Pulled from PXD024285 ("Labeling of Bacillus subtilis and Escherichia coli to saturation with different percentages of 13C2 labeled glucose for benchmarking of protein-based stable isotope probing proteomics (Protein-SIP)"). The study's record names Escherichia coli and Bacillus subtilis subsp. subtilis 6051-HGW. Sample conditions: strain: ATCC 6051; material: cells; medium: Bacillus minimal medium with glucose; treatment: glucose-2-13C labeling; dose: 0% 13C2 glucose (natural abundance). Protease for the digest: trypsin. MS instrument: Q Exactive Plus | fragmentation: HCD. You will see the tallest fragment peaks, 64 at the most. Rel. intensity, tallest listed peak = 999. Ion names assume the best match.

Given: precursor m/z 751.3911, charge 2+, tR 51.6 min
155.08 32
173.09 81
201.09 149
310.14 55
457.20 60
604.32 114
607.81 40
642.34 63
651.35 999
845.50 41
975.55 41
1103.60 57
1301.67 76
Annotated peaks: a2 (173.09), b2 (201.09), y5 (604.32), y11-18^2 (642.34), y11^2 (651.35), y7 (845.50), y9 (1103.60), y11 (1301.67)
Proposed sequence: AEPTEELKTLNEK
Est. probability: 0.90
Chemical formula: C64H108N16O25
Mass error: +0.3 ppm
Intensity explained: 87%
Backbone bonds with an ion: 4 of 12
Order not fixed by the main ion series: A1-E2, P3-T4, L7-K8, T9-K13